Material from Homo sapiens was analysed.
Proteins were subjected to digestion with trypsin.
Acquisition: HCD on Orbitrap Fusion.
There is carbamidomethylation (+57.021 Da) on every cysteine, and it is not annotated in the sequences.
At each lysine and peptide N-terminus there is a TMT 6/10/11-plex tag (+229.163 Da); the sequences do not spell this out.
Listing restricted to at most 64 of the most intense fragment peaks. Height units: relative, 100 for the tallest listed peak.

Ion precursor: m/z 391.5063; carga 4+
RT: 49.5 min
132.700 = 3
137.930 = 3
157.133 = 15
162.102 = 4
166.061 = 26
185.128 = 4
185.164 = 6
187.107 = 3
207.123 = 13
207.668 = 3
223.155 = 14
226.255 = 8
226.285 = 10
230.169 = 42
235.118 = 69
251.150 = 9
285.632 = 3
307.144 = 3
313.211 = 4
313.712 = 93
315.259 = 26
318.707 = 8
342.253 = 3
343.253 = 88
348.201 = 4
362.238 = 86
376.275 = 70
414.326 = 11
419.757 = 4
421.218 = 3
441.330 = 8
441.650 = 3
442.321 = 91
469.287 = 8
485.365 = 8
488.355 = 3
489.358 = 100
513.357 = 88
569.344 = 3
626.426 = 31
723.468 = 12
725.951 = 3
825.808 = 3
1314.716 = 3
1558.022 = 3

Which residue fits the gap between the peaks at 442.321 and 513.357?
That is a gap of 71.036, so it matches alanine (A) (residue mass 71.037).

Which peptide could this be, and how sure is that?
LVAIVDPHIK
Probability: 99%
Other contenders: none close

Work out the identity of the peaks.
157.133 is AI-CO internal; 185.128 is AI internal; 207.123 is PH-CO internal; 223.155 is HI-CO internal; 230.169 is tag ion; 235.118 is PH internal; 251.150 is HI internal; 313.712 is y3 2+; 315.259 is a1; 343.253 is b1; 348.201 is PHI internal; 362.238 is y4 2+; 376.275 is y1; 414.326 is a2; 442.321 is b2; 469.287 is y6 2+; 485.365 is a3; 489.358 is y2; 513.357 is b3; 723.468 is y4

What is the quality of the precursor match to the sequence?
Calc. m/z 391.5063, error 0.0 ppm.

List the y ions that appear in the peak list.
y1, y2, y3, y4 and y6.